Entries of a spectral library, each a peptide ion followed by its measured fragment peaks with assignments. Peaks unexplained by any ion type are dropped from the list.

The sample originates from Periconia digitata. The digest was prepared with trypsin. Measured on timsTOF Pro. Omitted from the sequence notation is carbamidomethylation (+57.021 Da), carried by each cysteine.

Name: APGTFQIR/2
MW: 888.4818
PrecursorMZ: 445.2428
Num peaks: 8
416.258 30 y3
563.322 149 y4
646.358 30 y5-H2O
664.371 191 y5
703.379 117 y6-H2O
721.393 999 y6
818.446 651 y7
889.477 77 prec
Match confidence: very high

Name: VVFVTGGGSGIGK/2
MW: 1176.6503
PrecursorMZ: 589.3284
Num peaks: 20
199.144 48 b2
300.186 19 y3-NH3
330.179 62 internal-FVT-H2O
346.211 187 b3
348.190 35 internal-FVT
445.274 18 b4
447.257 37 internal-VFVT
461.268 15 y5
481.256 63 y11-H2O 2+
500.273 19 y6-H2O
518.284 46 y6
539.794 45 y12 2+
546.327 36 b5
575.314 119 y7
632.330 431 y8
716.355 39 y9-NH3
733.379 999 y9
832.448 466 y10
962.494 65 y11-NH3
979.516 761 y11
Match confidence: very high

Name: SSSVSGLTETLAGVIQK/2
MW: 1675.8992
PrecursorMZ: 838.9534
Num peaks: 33
244.087 58 b3-H2O
343.162 70 b4-H2O
361.165 45 b4
388.251 134 y3
430.184 19 b5-H2O
448.203 17 b5
505.216 35 b6
544.342 165 y5
600.292 158 b7-H2O
615.378 184 y6
618.306 76 b7
701.346 50 b8-H2O
708.397 24 y14 2+
719.351 39 b8
728.460 70 y7
743.414 59 y15-NH3 2+
751.916 63 y15 2+
829.504 198 y8
848.402 20 b9
949.447 32 b10
958.559 102 y9
1044.512 43 b11-H2O
1059.593 308 y10
1062.538 27 b11
1133.562 30 b12
1172.680 22 y11
1190.590 19 b13
1229.698 131 y12
1289.649 25 b14
1298.737 21 y13-H2O
1316.734 169 y13
1402.736 19 b15
1676.886 999 prec
Match confidence: very high

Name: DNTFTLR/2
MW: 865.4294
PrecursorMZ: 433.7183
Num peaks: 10
288.198 49 y2
372.219 65 y3-NH3
389.246 352 y3
424.710 12 prec-H2O 2+
518.302 18 y4-H2O
536.313 822 y4
619.351 140 y5-H2O
637.361 999 y5
734.371 49 y6-NH3
751.399 18 y6
Match confidence: very high

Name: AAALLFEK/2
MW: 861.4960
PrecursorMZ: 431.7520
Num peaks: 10
276.155 34 y2
360.713 43 y6 2+
405.207 37 y3-H2O
423.218 211 y3
445.280 39 internal-ALLF
536.304 534 y4
631.372 27 y5-H2O
649.388 361 y5
720.428 999 y6
791.459 154 y7
Match confidence: very high